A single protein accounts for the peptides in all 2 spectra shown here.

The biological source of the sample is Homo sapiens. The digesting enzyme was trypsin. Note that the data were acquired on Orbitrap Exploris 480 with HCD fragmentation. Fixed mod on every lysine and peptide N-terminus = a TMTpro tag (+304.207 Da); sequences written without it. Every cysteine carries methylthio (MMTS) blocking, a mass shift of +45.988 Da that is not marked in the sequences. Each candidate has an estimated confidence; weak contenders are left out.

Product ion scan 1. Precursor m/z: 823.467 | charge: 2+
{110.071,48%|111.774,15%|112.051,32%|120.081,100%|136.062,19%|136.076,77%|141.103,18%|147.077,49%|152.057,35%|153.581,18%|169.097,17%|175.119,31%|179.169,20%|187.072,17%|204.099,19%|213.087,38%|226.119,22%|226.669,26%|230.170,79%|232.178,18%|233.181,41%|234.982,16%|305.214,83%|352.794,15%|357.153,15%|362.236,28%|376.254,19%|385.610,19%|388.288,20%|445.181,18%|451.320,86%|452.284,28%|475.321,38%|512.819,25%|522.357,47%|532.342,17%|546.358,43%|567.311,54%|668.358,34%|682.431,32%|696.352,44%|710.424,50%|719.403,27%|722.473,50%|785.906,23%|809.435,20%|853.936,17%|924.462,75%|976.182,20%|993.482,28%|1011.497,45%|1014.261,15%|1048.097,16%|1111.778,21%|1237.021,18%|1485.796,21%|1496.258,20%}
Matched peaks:
m/z 451.320: y1+ +K
m/z 522.357: y2+ +A
m/z 722.473: y4+ +SI
m/z 452.284: b1+ +F
m/z 567.311: b2+ +D
m/z 696.352: b3+ +E
m/z 809.435: b4+ +L
m/z 924.462: b5+ +D
m/z 1011.497: b6+ +S
m/z 993.482: b6-H2O+
m/z 668.358: a3+
m/z 120.081: imm(F)
m/z 305.214: cleaved tag
Ranking:
  FDELDSIAK: 0.99

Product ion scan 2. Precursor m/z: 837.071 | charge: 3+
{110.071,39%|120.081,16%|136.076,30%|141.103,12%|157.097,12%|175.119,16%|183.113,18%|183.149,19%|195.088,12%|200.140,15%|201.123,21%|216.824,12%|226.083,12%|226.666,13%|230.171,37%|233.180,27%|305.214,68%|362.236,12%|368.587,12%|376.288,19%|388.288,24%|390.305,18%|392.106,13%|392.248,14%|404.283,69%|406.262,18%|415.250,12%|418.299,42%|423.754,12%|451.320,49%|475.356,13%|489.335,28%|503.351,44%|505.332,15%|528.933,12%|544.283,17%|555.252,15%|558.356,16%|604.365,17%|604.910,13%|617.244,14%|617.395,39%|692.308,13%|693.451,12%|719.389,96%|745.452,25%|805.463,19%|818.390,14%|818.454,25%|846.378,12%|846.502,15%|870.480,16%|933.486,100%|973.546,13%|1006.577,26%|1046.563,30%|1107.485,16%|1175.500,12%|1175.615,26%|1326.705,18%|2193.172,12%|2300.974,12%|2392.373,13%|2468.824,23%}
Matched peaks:
m/z 555.252: y6+
m/z 692.308: y7+ +H
m/z 1107.485: y11+
m/z 846.378: y16++
m/z 418.299: b1+ +L
m/z 489.335: b2+ +A
m/z 604.365: b3+ +D
m/z 719.389: b4+ +D
m/z 818.454: b5+ +V
m/z 933.486: b6+ +D
m/z 1046.563: b7+ +L
m/z 1175.615: b8+ +E
m/z 390.305: a1+
m/z 110.071: imm(H)
m/z 305.214: cleaved tag
Ranking:
  LADDVDLEQVANETHGHVGAD: 0.99

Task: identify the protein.
Transitional endoplasmic reticulum ATPase (VCP, P55072).

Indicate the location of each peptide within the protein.
LADDVDLEQVANETHGHVGAD (390-410), FDELDSIAK (576-584).

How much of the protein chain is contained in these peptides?
Coverage 4% (30/806 residues).